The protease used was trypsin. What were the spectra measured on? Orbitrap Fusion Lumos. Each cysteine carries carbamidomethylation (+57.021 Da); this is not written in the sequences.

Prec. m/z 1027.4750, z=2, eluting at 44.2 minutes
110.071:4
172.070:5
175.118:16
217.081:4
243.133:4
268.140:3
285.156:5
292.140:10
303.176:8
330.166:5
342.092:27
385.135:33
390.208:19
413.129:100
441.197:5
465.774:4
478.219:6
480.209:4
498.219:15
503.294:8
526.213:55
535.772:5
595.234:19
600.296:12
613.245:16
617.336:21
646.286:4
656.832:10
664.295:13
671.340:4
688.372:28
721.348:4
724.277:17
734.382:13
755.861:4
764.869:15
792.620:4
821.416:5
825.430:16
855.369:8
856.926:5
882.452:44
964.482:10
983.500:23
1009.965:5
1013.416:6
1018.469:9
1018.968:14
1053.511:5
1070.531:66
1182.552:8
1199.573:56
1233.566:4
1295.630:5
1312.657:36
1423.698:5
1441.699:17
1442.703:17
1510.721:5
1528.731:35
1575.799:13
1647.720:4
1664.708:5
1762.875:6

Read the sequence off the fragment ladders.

Precursor m/z = 1027.4750, charge = 2+, neutral mass = 2052.935 Da.

y series, C-terminal residue first, counted from water plus a proton (19.018):
y1 175.118: +156.100 = R
y2 303.176: +128.058 = Q
y3 390.208: +87.032 = S
y4 503.294: +113.086 = L/I
y5 617.336: +114.042 = N
y6 688.372: +71.036 = A
y7 825.430: +137.058 = H
y8 882.452: +57.022 = G
y9 983.500: +101.048 = T
y10 1070.531: +87.031 = S
y11 1199.573: +129.042 = E
y12 1312.657: +113.084 = L/I
y13 1441.699: +129.042 = E
y14 1528.731: +87.032 = S
The last y ion falls 525.21 short of MH+, which corresponds to a gap, not read here

b fragments, read from the N-terminus, starting with one proton (1.007):
b? 342.092: +341.085 = a gap, not read here
b? 413.129: +71.037 = A
b? 526.213: +113.084 = L/I
b? 613.245: +87.032 = S
b? 855.369: +242.124 = a gap consistent with E + L/I, or K + N

Partial sequence: <gap 341.085>ALSELESTGHANLSQR. Mass does not tell L from I, so L stands for either.

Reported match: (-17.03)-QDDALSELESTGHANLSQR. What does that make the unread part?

- (-17.03)-QDD: calculated 341.086, observed 341.085
Calculated mass 2052.935 Da; observed 2052.935 Da.

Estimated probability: 99%
Fragment assignments:
  110.071 immonium H
  175.118 y1
  217.081 SE internal
  243.133 EL internal
  303.176 y2
  330.166 LSE internal
  342.092 b3
  385.135 a4
  390.208 y3
  413.129 b4
  498.219 a5
  503.294 y4
  526.213 b5
  535.772 y10++
  595.234 b6-H2O
  600.296 y11++
  613.245 b6
  617.336 y5
  656.832 y12++
  671.340 y6-NH3
  688.372 y6
  721.348 y13++
  724.277 b7-H2O
  755.861 y14-H2O++
  764.869 y14++
  821.416 y15++
  825.430 y7
  855.369 b8
  856.926 y16++
  882.452 y8
  983.500 y9
  1018.469 precursor-H2O++
  1018.968 precursor-NH3++
  1053.511 y10-NH3
  1070.531 y10
  1182.552 y11-NH3
  1199.573 y11
  1295.630 y12-NH3
  1312.657 y12
  1423.698 y13-H2O
  1441.699 y13
  1442.703 y13 iso1
  1510.721 y14-H2O
  1528.731 y14
  1647.720 b16-NH3